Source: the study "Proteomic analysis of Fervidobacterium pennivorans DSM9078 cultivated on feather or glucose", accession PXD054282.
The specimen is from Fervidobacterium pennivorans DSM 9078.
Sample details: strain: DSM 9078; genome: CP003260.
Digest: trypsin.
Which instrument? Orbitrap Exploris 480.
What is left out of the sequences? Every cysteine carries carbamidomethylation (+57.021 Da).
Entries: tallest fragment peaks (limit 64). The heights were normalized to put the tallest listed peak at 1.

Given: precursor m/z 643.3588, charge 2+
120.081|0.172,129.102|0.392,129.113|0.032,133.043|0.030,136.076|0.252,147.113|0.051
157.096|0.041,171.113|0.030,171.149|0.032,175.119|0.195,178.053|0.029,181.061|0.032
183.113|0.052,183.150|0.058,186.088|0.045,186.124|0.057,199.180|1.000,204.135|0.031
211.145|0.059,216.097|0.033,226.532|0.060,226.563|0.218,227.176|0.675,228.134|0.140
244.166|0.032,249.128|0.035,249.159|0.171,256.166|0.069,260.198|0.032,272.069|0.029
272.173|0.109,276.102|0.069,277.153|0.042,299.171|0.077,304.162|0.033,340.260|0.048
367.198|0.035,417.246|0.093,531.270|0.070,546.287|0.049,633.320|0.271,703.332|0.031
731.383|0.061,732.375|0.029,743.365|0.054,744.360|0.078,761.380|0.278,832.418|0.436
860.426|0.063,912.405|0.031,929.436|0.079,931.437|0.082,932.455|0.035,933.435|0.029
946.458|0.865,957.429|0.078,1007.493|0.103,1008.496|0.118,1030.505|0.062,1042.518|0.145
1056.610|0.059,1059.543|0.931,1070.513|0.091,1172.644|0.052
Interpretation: IIINAQSEIER (secure)
Formula: C55H96N16O19; Monoisotopic mass: 1284.7038 Da; Matched intensity: 63%; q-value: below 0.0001; Taxon: Fervidobacterium pennivorans; Observed mass: 1284.703 Da; Residues whose order the peaks leave open: none
Peak annotations: {"175.119": "y1", "304.162": "y2", "417.246": "y3", "546.287": "y4", "633.320": "y5", "761.380": "y6", "832.418": "y7", "946.458": "y8", "1059.543": "y9", "227.176": "b2", "340.260": "b3", "743.365": "y6-H2O", "744.360": "y6-NH3", "929.436": "y8-NH3", "1042.518": "y9-NH3", "199.180": "a2", "186.088": "internal NA", "216.097": "internal QS", "228.134": "internal IN", "299.171": "internal INA", "129.113": "immonium R"}